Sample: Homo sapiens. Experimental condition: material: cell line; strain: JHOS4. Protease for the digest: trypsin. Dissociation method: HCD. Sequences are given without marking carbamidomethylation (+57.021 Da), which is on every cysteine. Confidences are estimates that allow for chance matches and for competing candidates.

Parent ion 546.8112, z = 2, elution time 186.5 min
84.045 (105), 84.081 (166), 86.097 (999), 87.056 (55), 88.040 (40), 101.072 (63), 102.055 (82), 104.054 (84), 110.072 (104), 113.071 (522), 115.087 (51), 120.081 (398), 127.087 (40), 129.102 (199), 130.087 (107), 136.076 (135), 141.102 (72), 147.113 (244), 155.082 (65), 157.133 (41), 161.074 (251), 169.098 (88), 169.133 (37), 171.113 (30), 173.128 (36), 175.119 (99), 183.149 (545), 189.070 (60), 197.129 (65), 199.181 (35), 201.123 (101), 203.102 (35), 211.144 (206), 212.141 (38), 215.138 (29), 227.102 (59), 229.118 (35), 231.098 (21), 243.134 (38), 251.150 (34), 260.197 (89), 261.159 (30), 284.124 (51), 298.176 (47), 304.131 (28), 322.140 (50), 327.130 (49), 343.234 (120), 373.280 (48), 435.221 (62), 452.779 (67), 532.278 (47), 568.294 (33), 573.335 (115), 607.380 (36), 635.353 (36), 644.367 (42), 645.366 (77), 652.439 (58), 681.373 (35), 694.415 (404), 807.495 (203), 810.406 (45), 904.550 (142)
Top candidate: GMPLSSFILK (low); alternatively GMPLSSFLLK (low)
Precursor neutral mass: 1091.608 Da
Peak assignments (best match):
- 84.081: immonium K-NH3
- 86.097: immonium L/I
- 104.054: immonium M
- 120.081: immonium F
- 129.102: y(1)-H2O
- 130.087: y(1)-NH3
- 147.113: y(1)
- 161.074: a(2)
- 173.128: internal LS-CO
- 183.149: internal PL-CO
- 189.070: b(2)
- 201.123: internal LS
- 211.144: internal PL
- 260.197: y(2)
- 261.159: internal FI
- 298.176: internal PLS
- 304.131: internal SSF-H2O
- 322.140: internal SSF
- 373.280: y(3)
- 435.221: internal LSSF
- 452.779: y(8)++
- 532.278: internal PLSSF
- 607.380: y(5)
- 645.366: internal PLSSFI
- 694.415: y(6)
- 807.495: y(7)
- 904.550: y(8)